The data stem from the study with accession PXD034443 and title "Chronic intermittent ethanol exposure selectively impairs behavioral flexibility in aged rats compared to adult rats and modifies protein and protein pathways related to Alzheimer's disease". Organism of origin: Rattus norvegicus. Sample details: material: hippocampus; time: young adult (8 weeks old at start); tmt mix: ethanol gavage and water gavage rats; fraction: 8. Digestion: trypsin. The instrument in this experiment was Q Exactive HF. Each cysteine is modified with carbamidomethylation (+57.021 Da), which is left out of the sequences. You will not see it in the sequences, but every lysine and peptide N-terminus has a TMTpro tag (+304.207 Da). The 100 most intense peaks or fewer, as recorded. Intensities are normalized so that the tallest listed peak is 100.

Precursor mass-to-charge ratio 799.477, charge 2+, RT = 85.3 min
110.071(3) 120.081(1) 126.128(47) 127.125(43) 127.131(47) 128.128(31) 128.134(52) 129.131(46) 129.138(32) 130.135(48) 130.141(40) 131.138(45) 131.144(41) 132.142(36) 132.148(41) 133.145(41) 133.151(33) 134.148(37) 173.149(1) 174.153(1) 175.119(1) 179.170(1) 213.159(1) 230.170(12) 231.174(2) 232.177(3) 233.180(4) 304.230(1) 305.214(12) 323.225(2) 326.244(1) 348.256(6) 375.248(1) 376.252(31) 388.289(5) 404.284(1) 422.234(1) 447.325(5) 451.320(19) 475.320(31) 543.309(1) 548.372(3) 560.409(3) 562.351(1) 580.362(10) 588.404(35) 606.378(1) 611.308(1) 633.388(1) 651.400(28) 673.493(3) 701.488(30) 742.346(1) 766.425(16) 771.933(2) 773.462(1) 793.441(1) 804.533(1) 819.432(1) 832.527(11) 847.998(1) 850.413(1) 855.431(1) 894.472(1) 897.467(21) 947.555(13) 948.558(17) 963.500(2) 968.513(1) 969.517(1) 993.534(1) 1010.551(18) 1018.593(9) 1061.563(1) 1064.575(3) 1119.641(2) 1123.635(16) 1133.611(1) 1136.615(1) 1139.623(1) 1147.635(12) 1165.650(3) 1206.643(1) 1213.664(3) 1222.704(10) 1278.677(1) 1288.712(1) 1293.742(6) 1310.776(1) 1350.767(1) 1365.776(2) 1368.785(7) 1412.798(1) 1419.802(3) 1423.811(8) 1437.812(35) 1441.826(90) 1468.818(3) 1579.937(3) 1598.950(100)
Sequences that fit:
#1 AVLLMDAEK [confident]
Mods: only the fixed ones
Theoretical neutral mass: 1596.9406 Da
Bonds covered: 8 of 8
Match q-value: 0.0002
Source protein: HECT-type E3 ubiquitin transferase (Nedd4l, A0A0G2JUY1)
Position in protein: 1132-1140
Species: Rattus norvegicus
Measured neutral mass: 1596.939 Da
Stretches of unproven order: none
Annotation: 451.32 = y1 | 580.36 = y2 | 651.40 = y3 | 766.43 = y4 | 897.47 = y5 | 1010.55 = y6 | 1123.64 = y7 | 1222.70 = y8 | 376.25 = b1 | 475.32 = b2 | 588.40 = b3 | 701.49 = b4 | 832.53 = b5 | 947.56 = b6 | 1018.59 = b7 | 1147.64 = b8 | 562.35 = y2-H2O | 633.39 = y3-H2O | 348.26 = a1 | 447.33 = a2 | 560.41 = a3 | 673.49 = a4 | 804.53 = a5 | 1119.64 = a8 | 213.16 = internal VL | 326.24 = internal VLL | 305.21 = cleaved tag | 126.13 = reporter | 127.13 = reporter | 127.13 = reporter | 128.13 = reporter | 128.13 = reporter | 129.13 = reporter | 129.14 = reporter | 130.14 = reporter | 130.14 = reporter | 131.14 = reporter | 131.14 = reporter | 132.14 = reporter | 132.15 = reporter | 133.15 = reporter | 133.15 = reporter | 134.15 = reporter